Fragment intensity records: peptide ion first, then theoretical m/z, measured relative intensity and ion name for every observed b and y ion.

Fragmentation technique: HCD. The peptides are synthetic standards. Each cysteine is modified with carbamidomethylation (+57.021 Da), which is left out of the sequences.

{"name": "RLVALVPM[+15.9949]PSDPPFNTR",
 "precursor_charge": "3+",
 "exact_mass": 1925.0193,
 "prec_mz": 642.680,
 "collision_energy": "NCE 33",
 "masses": [175.1190, 317.6690, 326.7289, 366.1954, 440.2980, 515.7513, 537.2780, 553.3820, 634.3307, 637.7953, 652.4504, 731.3835, 846.4105, 896.5386, 933.4424, 1030.4952, 1195.6504],
 "heights": [0.020, 0.020, 0.020, 0.120, 0.030, 0.050, 0.010, 0.270, 0.090, 0.030, 0.750, 1.000, 0.030, 0.080, 0.020, 0.270, 0.010],
 "annotation": ["y1", "y5(2+)", "b6(2+)", "y6(2+)", "b4", "y9(2+)", "y4", "b5", "y5", "y11(2+)", "b6", "y6", "y7", "b8", "y8", "y9", "b11"]}

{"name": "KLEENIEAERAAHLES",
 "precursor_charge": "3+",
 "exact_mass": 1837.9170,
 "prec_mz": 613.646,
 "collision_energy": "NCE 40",
 "masses": [106.0499, 235.0925, 242.1863, 371.2289, 485.2354, 492.2489, 500.2715, 606.8146, 613.3122, 614.3144, 642.3331, 677.8517, 727.3985, 746.3812, 783.4108, 799.3763, 856.4411, 912.4534, 983.4905, 1112.5331, 1225.6172],
 "heights": [0.297, 0.108, 0.189, 0.189, 0.189, 0.054, 0.108, 0.216, 0.054, 0.216, 0.378, 1.000, 0.081, 0.838, 0.135, 0.081, 0.108, 0.081, 0.216, 0.486, 0.135],
 "annotation": ["y1", "y2", "b2", "b3", "y4", "y9(2+)", "b4", "b10(2+)", "y11(2+)", "b5", "b11(2+)", "b12(2+)", "b6", "b13(2+)", "y7", "y14(2+)", "b7", "y8", "y9", "y10", "y11"]}

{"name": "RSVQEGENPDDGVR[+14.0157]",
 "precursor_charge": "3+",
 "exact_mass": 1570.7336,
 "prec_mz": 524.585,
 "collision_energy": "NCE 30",
 "masses": [189.1346, 236.1373, 244.1404, 288.2030, 300.6586, 329.1694, 336.6692, 343.2088, 345.2245, 393.6907, 460.2514, 471.2674, 575.2784, 600.3100, 657.3315, 672.3311, 786.3741, 900.4170, 915.4166, 972.4381],
 "heights": [0.100, 0.060, 0.010, 0.010, 0.080, 0.050, 0.840, 0.230, 0.280, 0.060, 0.320, 0.380, 0.370, 0.290, 0.400, 1.000, 0.770, 0.400, 0.010, 0.030],
 "annotation": ["y1", "b4(2+)", "b2", "y2", "b5(2+)", "b6(2+)", "y6(2+)", "b3", "y3", "y7(2+)", "y4", "b4", "y5", "b5", "b6", "y6", "y7", "b8", "y8", "y9"]}

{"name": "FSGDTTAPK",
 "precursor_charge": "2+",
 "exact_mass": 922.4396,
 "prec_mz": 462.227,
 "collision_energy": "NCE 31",
 "masses": [147.1128, 235.1077, 244.1656, 315.2027, 388.6929, 407.1561, 416.2504, 517.2980, 632.3250, 689.3464, 776.3785],
 "heights": [0.060, 0.200, 0.830, 0.150, 0.010, 0.030, 0.060, 0.200, 0.090, 0.760, 1.000],
 "annotation": ["y1", "b2", "y2", "y3", "y8(2+)", "b4", "y4", "y5", "y6", "y7", "y8"]}

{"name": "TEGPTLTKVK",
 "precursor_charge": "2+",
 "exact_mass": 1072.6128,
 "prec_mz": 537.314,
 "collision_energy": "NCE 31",
 "masses": [147.1128, 231.0975, 246.1812, 288.1190, 374.2762, 393.7578, 422.2686, 475.3239, 486.7899, 588.4079, 689.4556, 786.5084, 828.4462, 843.5298, 927.5146, 972.5724],
 "heights": [0.110, 0.490, 0.070, 0.120, 0.070, 0.170, 0.520, 0.170, 0.080, 0.120, 0.150, 0.210, 0.020, 1.000, 0.040, 0.040],
 "annotation": ["y1", "b2", "y2", "b3", "y3", "y7(2+)", "y8(2+)", "y4", "y9(2+)", "y5", "y6", "y7", "b8", "y8", "b9", "y9"]}

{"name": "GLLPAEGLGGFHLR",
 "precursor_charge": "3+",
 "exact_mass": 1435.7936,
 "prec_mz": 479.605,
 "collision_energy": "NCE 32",
 "masses": [171.1128, 175.1190, 213.1346, 284.1969, 286.6688, 288.2030, 343.6903, 400.2323, 425.2619, 428.7430, 493.2643, 528.7829, 572.3303, 577.3093, 629.3518, 633.8513, 686.3733, 799.4573, 856.4788, 985.5214, 1056.5585],
 "heights": [0.406, 0.260, 0.021, 0.125, 0.031, 0.104, 0.135, 0.042, 0.156, 0.188, 0.188, 0.313, 0.083, 1.000, 0.198, 0.146, 0.844, 0.135, 0.563, 0.500, 0.302],
 "annotation": ["b2", "y1", "y3(2+)", "b3", "y4(2+)", "y2", "y6(2+)", "y7(2+)", "y3", "y8(2+)", "y9(2+)", "y10(2+)", "y4", "y11(2+)", "y5", "y12(2+)", "y6", "y7", "y8", "y9", "y10"]}

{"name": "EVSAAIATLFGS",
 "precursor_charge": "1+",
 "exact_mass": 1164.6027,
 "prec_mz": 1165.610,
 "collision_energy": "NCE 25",
 "masses": [458.2245, 571.3086, 642.3457, 743.3934, 856.4775, 1003.5459, 1060.5674],
 "heights": [0.631, 1.000, 0.667, 0.912, 0.737, 0.614, 0.351],
 "annotation": ["b5", "b6", "b7", "b8", "b9", "b10", "b11"]}

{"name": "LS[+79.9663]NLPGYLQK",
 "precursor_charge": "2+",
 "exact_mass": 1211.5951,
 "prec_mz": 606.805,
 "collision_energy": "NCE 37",
 "masses": [147.1128, 275.1714, 281.0897, 353.2001, 388.2554, 395.1326, 551.3188, 608.3402, 705.3930, 818.4771, 932.5200],
 "heights": [0.080, 0.150, 0.020, 0.090, 0.180, 0.020, 0.070, 0.130, 1.000, 0.050, 0.010],
 "annotation": ["y1", "y2", "b2", "y6(2+)", "y3", "b3", "y4", "y5", "y6", "y7", "y8"]}

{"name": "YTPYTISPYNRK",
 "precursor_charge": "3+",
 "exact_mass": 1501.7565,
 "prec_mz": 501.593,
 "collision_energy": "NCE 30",
 "masses": [265.1183, 339.1901, 362.1711, 382.7061, 417.2568, 439.2481, 489.7720, 571.3036, 580.3202, 619.8300, 670.3539, 677.3729, 764.4050, 877.4890, 978.5367, 1141.6000],
 "heights": [0.505, 0.299, 0.423, 0.217, 0.113, 0.062, 0.289, 0.351, 0.134, 1.000, 0.072, 0.866, 0.814, 0.309, 0.567, 0.124],
 "annotation": ["b2", "y5(2+)", "b3", "y6(2+)", "y3", "y7(2+)", "y8(2+)", "y9(2+)", "y4", "y10(2+)", "y11(2+)", "y5", "y6", "y7", "y8", "y9"]}

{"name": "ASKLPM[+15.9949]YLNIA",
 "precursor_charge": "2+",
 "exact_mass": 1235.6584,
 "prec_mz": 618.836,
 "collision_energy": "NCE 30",
 "masses": [159.0764, 203.1390, 249.1577, 287.1714, 317.1819, 322.6754, 400.2554, 404.2071, 430.2660, 460.7491, 497.3082, 517.7706, 574.3126, 644.3436, 807.4069, 837.4175, 920.4910, 950.5016, 1034.5339, 1078.5966],
 "heights": [0.160, 0.480, 0.120, 0.290, 0.080, 0.120, 0.730, 0.270, 0.040, 0.190, 0.050, 0.440, 0.340, 0.360, 0.520, 0.170, 0.300, 0.070, 1.000, 0.050],
 "annotation": ["b2", "y2", "b5(2+)", "b3", "y3", "b6(2+)", "b4", "b7(2+)", "y4", "b8(2+)", "b5", "b9(2+)", "b10(2+)", "b6", "b7", "y7", "b8", "y8", "b9", "y9"]}

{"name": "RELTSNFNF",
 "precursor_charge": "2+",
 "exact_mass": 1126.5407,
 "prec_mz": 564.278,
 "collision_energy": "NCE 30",
 "masses": [166.0863, 280.1292, 286.1510, 351.1825, 399.2350, 424.7167, 427.1976, 500.2827, 587.3148, 701.3577, 848.4261, 962.4690],
 "heights": [0.250, 0.140, 0.030, 0.010, 0.140, 0.090, 0.010, 0.260, 0.160, 1.000, 0.500, 0.310],
 "annotation": ["y1", "y2", "b2", "b6(2+)", "b3", "b7(2+)", "y3", "b4", "b5", "b6", "b7", "b8"]}

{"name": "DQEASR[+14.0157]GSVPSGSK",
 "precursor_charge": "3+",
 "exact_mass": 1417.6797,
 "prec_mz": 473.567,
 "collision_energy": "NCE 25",
 "masses": [238.1292, 244.0928, 373.1354, 378.1983, 475.2511, 488.2645, 523.7831, 574.3195, 588.3044, 652.3337, 718.3730],
 "heights": [0.080, 0.150, 0.030, 0.010, 0.170, 0.100, 0.360, 0.010, 1.000, 0.010, 0.010],
 "annotation": ["y5(2+)", "b2", "b3", "y4", "y5", "y10(2+)", "y11(2+)", "y6", "y12(2+)", "y13(2+)", "y8"]}

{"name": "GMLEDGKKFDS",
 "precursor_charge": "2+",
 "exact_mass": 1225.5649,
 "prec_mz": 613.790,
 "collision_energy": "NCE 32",
 "masses": [106.0499, 189.0692, 221.0768, 302.1533, 398.6954, 463.2167, 496.2402, 503.7549, 519.7587, 561.2684, 585.2790, 624.3351, 681.3566, 796.3835, 925.4261, 1038.5103],
 "heights": [0.070, 0.770, 0.140, 0.410, 0.140, 0.270, 0.450, 0.080, 1.000, 0.400, 0.160, 0.100, 0.560, 0.700, 0.700, 0.510],
 "annotation": ["y1", "b2", "y2", "b3", "y7(2+)", "y8(2+)", "y4", "b9(2+)", "y9(2+)", "b10(2+)", "y10(2+)", "y5", "y6", "y7", "y8", "y9"]}